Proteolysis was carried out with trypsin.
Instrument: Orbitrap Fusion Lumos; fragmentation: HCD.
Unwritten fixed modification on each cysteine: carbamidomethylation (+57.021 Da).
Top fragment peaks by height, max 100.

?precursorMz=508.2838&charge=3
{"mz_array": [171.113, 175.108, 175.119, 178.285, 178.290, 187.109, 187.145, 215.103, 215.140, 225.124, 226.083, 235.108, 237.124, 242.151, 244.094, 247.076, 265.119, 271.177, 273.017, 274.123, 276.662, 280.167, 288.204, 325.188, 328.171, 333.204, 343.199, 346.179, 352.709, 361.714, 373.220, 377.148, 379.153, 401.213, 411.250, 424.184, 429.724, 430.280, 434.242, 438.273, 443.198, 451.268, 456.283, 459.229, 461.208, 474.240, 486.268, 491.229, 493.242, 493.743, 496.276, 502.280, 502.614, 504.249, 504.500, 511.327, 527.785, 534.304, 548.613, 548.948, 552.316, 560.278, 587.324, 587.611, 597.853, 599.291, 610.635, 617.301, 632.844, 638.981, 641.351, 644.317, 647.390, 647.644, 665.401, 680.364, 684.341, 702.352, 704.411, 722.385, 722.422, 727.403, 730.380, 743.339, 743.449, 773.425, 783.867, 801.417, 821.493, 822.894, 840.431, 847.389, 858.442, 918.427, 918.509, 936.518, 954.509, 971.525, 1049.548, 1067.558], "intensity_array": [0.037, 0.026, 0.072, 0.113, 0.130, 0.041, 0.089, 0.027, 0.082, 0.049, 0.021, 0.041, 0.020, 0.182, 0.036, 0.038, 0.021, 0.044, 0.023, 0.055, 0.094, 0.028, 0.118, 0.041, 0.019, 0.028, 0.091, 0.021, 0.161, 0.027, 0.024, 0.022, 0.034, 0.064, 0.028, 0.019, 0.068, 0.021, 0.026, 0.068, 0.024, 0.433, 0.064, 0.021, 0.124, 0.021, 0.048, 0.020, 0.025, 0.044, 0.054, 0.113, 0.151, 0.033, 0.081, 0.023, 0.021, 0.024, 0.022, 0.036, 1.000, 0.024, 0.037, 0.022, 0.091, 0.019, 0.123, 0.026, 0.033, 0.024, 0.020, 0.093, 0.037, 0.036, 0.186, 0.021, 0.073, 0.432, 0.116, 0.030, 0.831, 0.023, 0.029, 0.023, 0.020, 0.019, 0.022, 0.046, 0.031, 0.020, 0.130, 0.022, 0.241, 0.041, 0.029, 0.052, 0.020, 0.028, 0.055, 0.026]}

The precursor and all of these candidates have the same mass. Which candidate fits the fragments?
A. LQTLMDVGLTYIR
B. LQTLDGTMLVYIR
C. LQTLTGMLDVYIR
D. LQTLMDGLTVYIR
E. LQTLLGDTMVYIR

A; LQTLMDVGLTYIR. The counts of b and y ions that match are 22 for A, 8 for B, 8 for C, 13 for D and 8 for E.

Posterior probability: 99%
Assigned peaks: 171.113: internal GL, 175.119: y1, 187.109: internal DV-CO, 187.145: internal TL-CO, 215.103: internal DV, 215.140: internal TL, 225.124: b2-NH3, 237.124: internal TY-CO, 242.151: b2, 247.076: internal MD, 265.119: internal TY, 271.177: y2-NH3, 276.662: y4(2+), 288.204: y2, 325.188: b3-H2O, 328.171: internal TLM-H2O, 333.204: y5(2+), 343.199: b3, 346.179: internal TLM, 352.709: y6-H2O(2+), 361.714: y6(2+), 411.250: y7(2+), 434.242: y3-NH3, 438.273: b4-H2O, 451.268: y3, 456.283: b4, 459.229: internal LMDV, 461.208: internal TLMD, 474.240: internal QTLM, 502.280: parent-H2O(3+), 502.614: parent-H2O(3+) M+1, 534.304: y4-H2O, 552.316: y4, 587.324: b5, 641.351: y11(2+), 647.390: y5-H2O, 665.401: y5, 684.341: b6-H2O, 702.352: b6, 704.411: y6-H2O, 722.422: y6, 773.425: a7, 801.417: b7, 821.493: y7, 840.431: b8-H2O, 858.442: b8, 918.509: y8-H2O, 936.518: y8, 954.509: b9-NH3, 971.525: b9, 1049.548: y9-H2O, 1067.558: y9